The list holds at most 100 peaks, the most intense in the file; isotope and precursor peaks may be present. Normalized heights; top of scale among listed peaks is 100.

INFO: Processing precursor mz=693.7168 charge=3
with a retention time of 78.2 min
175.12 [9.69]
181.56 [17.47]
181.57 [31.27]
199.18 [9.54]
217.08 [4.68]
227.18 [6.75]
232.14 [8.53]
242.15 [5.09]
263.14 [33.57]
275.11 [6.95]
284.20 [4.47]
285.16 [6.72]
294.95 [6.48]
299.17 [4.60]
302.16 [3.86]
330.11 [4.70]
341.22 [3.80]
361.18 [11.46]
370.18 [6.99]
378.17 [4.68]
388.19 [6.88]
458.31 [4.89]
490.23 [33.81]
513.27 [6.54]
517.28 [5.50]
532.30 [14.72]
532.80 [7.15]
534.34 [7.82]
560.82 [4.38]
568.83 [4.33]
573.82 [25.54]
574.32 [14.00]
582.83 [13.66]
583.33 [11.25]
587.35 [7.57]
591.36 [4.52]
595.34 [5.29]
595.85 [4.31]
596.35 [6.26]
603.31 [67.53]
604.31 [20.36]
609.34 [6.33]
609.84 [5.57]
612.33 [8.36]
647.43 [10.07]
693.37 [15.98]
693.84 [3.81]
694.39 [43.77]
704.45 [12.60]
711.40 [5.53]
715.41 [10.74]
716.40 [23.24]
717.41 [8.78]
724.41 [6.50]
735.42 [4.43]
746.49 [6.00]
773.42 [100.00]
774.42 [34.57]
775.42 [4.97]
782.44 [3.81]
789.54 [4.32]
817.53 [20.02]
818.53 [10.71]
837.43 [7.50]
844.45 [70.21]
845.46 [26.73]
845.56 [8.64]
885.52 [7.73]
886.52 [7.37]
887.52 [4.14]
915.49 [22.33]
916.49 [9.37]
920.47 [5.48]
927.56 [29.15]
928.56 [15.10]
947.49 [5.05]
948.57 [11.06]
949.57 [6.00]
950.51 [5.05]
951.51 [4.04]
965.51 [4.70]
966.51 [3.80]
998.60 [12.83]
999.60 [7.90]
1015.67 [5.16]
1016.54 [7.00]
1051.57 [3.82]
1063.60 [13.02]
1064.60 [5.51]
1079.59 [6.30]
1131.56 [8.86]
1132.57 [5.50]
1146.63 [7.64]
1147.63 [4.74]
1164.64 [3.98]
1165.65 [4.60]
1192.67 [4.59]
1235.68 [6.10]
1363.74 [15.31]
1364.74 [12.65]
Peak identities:
175.12 → y1 +R
232.14 → y2 +G
361.18 → y3 +E
490.23 → y4 +E
603.31 → y5 +L
302.16 → y5^2
716.40 → y6 +I
773.42 → y7 +G
844.45 → y8 +A
915.49 → y9 +A
1016.54 → y10 +T
1131.56 → y11 +D
227.18 → b2 +IL
534.34 → b4 +K[Acetyl]H
647.43 → b5 +L
704.45 → b6 +G
817.53 → b7 +L
948.57 → b8 +M
1063.60 → b9 +D
532.30 → b9^2
1164.64 → b10 +T
582.83 → b10^2
1235.68 → b11 +A
1363.74 → b13 +AG
1146.63 → b10-H2O
573.82 → b10-H2O^2
609.34 → b11-H2O^2
199.18 → a2
789.54 → a7
217.08 → internal DT
242.15 → internal AGI
284.20 → internal LK[Acetyl]
532.80 → b9^2 iso1
574.32 → b10-H2O^2 iso1
583.33 → b10^2 iso1
604.31 → y5 iso1
609.84 → b11-H2O^2 iso1
774.42 → y7 iso1
775.42 → y7 iso2
818.53 → b7 iso1
845.46 → y8 iso1
916.49 → y9 iso1
949.57 → b8 iso1
1064.60 → b9 iso1
1132.57 → y11 iso1
1147.63 → b10-H2O iso1
1165.65 → b10 iso1
1364.74 → b13 iso1
Hits: {"ILK[Acetyl]HLGLMDTAAGILEEGR": "secure"}
Mass error: +4.4 ppm
Explained intensity: 62%
Protein's organism: Saccharomyces cerevisiae
Measured neutral mass: 2078.129 Da

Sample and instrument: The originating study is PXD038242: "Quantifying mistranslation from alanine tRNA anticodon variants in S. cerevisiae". Material from Saccharomyces cerevisiae was analysed. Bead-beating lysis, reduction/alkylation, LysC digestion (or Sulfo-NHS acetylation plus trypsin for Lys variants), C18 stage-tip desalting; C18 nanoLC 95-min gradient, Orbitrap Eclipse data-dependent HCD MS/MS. Sample details: material: cells; medium: medium lacking leucine and uracil. Enzyme: trypsin. How were the spectra acquired? On Orbitrap Eclipse, using HCD.